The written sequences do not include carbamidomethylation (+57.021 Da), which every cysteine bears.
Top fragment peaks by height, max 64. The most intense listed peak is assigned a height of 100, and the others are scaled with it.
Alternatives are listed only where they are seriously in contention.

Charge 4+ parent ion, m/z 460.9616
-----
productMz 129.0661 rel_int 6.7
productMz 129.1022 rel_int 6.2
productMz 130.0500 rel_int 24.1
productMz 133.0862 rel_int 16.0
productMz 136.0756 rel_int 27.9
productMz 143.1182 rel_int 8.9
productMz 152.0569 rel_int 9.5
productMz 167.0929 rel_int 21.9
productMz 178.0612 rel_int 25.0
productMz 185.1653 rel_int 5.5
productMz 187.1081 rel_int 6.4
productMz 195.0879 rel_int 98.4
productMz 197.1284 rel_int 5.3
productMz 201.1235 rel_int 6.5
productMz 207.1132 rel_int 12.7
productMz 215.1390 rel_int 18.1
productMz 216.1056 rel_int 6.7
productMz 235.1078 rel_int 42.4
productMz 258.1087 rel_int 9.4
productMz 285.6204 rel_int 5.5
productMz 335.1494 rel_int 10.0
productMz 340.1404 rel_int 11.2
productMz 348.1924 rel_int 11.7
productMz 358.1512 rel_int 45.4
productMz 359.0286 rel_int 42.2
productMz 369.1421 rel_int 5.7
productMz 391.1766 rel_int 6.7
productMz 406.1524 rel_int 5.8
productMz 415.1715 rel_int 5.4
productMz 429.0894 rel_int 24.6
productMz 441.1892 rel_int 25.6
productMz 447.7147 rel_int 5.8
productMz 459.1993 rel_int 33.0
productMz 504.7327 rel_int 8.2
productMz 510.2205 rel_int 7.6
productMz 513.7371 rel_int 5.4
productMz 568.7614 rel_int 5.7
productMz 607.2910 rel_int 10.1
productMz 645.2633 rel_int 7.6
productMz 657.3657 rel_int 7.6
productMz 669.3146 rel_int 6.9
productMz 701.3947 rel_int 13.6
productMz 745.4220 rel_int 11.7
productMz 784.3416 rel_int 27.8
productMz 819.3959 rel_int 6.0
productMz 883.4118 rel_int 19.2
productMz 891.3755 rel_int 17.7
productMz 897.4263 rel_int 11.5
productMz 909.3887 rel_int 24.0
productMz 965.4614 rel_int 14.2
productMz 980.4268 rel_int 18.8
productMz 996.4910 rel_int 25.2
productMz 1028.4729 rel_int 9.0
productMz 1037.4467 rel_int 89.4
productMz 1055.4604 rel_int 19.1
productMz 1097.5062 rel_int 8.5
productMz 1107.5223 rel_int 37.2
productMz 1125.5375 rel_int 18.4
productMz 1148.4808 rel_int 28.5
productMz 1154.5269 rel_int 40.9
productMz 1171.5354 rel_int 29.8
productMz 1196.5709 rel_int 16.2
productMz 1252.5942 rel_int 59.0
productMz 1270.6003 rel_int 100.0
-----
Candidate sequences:
  ELCRAGQCVCVEGFR [0.60]
Measured neutral mass: 1839.817 Da
Matched peaks: {"215.1390": "a2", "504.7327": "y8-H2O++", "513.7371": "y8++", "568.7614": "y9-H2O++", "669.3146": "b6-H2O", "1154.5269": "y9"}

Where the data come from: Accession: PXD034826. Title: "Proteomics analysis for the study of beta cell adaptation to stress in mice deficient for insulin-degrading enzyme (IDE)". Taxon: Mus musculus. The sample: strain: NOD; material: pancreatic islets. Digestion enzyme: trypsin. For these measurements the instrument was timsTOF. Where isotope peaks gave a fragment's charge, it was converted to its singly charged m/z.